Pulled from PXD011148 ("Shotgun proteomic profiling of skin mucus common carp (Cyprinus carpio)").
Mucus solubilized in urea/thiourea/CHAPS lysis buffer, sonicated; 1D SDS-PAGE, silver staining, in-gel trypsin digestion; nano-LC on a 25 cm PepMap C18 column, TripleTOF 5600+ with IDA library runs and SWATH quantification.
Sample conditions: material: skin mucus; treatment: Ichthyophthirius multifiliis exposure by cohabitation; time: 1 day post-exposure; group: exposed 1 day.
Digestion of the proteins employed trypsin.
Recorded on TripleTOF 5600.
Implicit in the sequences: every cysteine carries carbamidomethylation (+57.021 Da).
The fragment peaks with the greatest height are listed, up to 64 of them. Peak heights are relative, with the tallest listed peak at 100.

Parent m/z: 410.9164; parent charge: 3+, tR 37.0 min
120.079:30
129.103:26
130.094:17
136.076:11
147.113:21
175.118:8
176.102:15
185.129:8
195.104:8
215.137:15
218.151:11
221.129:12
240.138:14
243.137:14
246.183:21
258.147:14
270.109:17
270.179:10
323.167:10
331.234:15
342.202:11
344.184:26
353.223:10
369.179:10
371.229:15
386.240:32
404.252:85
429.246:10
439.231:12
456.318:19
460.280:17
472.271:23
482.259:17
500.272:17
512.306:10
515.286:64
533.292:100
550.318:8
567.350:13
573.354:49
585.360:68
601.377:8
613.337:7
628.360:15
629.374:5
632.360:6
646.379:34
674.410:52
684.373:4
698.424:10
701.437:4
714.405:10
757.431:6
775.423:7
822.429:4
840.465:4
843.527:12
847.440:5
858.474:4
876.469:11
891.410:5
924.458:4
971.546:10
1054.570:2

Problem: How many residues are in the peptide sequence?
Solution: 11 residues in total.

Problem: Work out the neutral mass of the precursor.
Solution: 1229.727 Da, where the mass equals 3 times (m/z − 1.00728).

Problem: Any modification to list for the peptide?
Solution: Nope.

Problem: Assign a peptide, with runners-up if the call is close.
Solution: LKLTELEGTVK - 0.99

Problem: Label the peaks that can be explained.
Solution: y(1)-H2O 129.10, y(1) 147.11, y(2) 246.18, y(5)-H2O++ 258.15, internal LTE 344.18, y(4)-H2O 386.24, y(4) 404.25, b(4) 456.32, y(5)-H2O 515.29, y(5) 533.29, y(10)-H2O++ 550.32, b(5)-H2O 567.35, b(5) 585.36, y(6)-H2O 628.36, y(6) 646.38, y(7) 775.42, y(8) 876.47, y(9)-H2O 971.55